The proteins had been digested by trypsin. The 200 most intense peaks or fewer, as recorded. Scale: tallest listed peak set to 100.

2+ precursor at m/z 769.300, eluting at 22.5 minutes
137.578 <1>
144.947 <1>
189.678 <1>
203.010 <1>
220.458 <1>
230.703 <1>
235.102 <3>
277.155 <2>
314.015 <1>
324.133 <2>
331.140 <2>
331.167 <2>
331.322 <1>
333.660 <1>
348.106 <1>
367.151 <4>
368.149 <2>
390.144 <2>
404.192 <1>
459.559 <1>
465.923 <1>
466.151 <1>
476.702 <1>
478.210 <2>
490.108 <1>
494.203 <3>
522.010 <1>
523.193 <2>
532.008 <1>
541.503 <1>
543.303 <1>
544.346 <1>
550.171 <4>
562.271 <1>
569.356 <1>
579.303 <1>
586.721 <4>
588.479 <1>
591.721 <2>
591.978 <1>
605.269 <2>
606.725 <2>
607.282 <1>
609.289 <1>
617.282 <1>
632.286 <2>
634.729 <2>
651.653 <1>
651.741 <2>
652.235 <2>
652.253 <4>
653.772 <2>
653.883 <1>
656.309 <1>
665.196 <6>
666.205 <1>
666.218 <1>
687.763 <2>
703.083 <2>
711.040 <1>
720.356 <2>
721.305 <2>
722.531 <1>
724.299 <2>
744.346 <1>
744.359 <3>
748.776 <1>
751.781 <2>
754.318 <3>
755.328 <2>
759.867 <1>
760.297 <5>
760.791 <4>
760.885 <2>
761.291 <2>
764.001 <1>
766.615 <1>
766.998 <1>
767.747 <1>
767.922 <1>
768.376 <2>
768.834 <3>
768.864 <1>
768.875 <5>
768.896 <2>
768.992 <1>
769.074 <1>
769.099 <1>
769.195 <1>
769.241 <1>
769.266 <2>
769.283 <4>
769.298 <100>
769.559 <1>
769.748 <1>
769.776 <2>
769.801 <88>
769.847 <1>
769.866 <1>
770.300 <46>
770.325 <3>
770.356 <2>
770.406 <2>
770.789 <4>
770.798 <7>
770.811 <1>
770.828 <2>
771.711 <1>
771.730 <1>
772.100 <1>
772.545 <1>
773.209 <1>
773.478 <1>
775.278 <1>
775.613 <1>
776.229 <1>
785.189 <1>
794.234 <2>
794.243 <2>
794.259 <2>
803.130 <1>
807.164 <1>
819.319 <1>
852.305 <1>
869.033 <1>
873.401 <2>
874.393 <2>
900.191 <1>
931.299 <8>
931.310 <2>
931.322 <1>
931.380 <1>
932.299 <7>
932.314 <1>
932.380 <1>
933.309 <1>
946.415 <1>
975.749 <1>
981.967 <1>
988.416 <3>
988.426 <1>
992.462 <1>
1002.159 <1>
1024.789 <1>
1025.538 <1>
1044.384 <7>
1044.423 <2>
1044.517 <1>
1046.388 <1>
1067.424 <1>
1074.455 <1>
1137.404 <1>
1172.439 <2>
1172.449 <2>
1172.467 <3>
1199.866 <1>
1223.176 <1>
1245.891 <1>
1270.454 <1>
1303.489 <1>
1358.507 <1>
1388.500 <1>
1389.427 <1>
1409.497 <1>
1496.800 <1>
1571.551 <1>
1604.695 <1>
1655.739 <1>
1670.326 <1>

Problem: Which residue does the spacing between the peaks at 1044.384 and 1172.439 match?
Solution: The gap is 128.055, which matches glutamine (Q), residue mass 128.059.

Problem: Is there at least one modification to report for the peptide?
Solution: Yes, report carbamidomethylation on C9 and phosphorylation on Y10.

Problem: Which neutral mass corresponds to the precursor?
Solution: Multiplying (m/z − 1.00728) by 2 gives a neutral mass of 1536.585 Da.

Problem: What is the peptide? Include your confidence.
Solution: YAMQLHEDC(cam)Y(ph)K [very strong]

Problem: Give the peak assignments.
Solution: [(390.144, "y_2 +Y(ph)K"), (550.171, "y_3 +C(cam)"), (665.196, "y_4 +D"), (794.243, "y_5 +E"), (931.299, "y_6 +H"), (466.151, "y_6^2+"), (1044.384, "y_7 +L"), (1172.439, "y_8 +Q"), (586.721, "y_8^2+"), (1303.489, "y_9 +M"), (652.253, "y_9^2+"), (687.763, "y_10^2+ +A"), (494.203, "b_4"), (607.282, "b_5 +L"), (744.346, "b_6 +H"), (873.401, "b_7 +E"), (988.416, "b_8 +D"), (776.229, "y_5-H2O"), (760.297, "p-H2O^2+"), (769.298, "p^2+"), (331.140, "AMQ internal"), (666.205, "y_4 iso1")]

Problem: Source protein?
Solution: Nonsense-mediated mRNA decay factor SMG8 (SMG8, Q8ND04), residues 547 to 557.

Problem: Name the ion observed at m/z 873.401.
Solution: The ion at m/z 873.401 is b_7, corresponding to the first 7 residues (YAMQLHE), charge 1+.